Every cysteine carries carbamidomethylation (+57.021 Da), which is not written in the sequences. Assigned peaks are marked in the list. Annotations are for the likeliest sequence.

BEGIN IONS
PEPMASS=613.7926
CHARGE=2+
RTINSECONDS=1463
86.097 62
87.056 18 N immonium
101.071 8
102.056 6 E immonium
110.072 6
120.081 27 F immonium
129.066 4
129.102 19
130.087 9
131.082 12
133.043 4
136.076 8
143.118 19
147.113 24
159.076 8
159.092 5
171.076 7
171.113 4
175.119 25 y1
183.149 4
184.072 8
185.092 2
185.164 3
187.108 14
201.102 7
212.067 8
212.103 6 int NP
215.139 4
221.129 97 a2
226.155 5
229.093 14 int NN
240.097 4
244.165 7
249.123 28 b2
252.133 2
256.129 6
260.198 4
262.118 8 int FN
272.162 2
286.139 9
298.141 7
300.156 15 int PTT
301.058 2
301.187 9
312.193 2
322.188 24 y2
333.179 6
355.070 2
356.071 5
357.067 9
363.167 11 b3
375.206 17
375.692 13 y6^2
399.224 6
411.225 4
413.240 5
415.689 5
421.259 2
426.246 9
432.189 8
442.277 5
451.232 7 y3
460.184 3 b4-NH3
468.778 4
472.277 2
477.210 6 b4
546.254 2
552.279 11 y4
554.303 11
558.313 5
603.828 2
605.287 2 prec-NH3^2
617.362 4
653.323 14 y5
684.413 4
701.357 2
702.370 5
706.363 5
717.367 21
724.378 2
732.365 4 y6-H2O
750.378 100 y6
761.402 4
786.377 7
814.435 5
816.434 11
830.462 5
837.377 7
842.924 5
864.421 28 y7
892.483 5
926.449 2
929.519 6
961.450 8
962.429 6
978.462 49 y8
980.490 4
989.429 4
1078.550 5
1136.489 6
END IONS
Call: TFNNPTTEFR (very strong)
PTMs: none | Calculated mass: 1225.5728 Da | Error: -1.7 ppm | Intensity explained: 48% | Cleavages seen: 8 of 9 | Protein match: Protein ENL (MLLT1, Q03111) | Location: 123-132 | Organism: Homo sapiens | Measured neutral mass: 1225.571 Da

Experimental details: Sample from Homo sapiens. Conditions of this sample: run type: fraction series; strain: Hep3B; material: cells; health: hepatocellular carcinoma; method: Q Exactive, data-dependent LC-MS/MS; fraction: fraction 2. Fragmentation mode: HCD.